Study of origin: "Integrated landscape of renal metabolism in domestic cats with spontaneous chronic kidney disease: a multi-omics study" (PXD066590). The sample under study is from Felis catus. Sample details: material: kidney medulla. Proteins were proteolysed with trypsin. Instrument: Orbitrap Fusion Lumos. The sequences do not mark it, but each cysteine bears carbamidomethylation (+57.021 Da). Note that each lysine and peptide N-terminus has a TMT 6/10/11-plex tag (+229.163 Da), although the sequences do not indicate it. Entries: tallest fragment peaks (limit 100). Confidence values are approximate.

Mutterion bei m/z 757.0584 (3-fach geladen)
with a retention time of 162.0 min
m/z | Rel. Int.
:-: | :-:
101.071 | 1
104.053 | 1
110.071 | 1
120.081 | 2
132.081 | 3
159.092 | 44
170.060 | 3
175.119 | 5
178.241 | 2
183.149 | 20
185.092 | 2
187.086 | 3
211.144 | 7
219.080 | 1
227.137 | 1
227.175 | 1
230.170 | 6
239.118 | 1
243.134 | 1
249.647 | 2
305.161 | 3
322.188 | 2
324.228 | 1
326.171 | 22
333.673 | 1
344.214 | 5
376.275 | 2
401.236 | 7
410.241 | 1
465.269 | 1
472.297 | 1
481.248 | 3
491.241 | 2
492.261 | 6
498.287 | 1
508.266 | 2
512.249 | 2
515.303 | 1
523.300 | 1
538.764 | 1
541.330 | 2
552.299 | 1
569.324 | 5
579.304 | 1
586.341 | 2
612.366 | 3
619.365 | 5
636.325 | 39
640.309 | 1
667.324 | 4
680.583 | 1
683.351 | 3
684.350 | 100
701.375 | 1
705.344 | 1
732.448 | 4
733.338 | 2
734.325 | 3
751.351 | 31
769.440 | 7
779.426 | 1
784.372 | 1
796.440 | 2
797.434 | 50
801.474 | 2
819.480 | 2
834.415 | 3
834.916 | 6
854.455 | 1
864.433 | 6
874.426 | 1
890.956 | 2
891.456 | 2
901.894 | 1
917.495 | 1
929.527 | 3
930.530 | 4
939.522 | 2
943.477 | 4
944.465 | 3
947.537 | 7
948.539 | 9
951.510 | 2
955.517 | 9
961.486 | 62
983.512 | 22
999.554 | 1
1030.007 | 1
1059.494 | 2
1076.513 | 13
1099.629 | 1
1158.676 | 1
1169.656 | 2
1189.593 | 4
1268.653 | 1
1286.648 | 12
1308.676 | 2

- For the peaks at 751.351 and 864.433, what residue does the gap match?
  Gap: 113.082 | Match: leucine or isoleucine (L/I) | Residue mass: 113.084

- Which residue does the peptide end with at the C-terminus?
  R = arginine.

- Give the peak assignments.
  - b5, 684.350
- y8, 961.486
- b6, 797.434
- immonium W, 159.092
- y5, 636.325
- y6, 751.351
- b7, 983.512
- internal PLD, 326.171
- internal PL-CO, 183.149
- y9, 1076.513
- y11, 1286.648
- a7, 955.517
- internal PL, 211.144
- b2, 401.236
- a6, 769.440
- y7, 864.433
- whole tag, 230.170
- b1, 344.214
- b4, 569.324
- y1, 175.119
- y10, 1189.593
- b5-NH3, 667.324
- y8++, 481.248
- y6-NH3, 734.325
- y8-NH3, 944.465
- y2-NH3, 305.161
- immonium F, 120.081
- y3-NH3, 491.241
- internal DIWP, 512.249
- b10, 1308.676
- y2, 322.188
- a4, 541.330
- y9-NH3, 1059.494
- y3, 508.266
- y11-H2O, 1268.653
- b3, 498.287
- y4, 579.304
- b4-NH3, 552.299
- b6-H2O, 779.426
- y9++, 538.764
- internal PLN[Deamidated]GAW, 640.309

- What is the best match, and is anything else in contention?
  NGPADIWPLDPLN[Deamidated]GAWFR (very high, 99%)

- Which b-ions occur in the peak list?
  b1, b2, b3, b4, b5, b6, b7 and b10.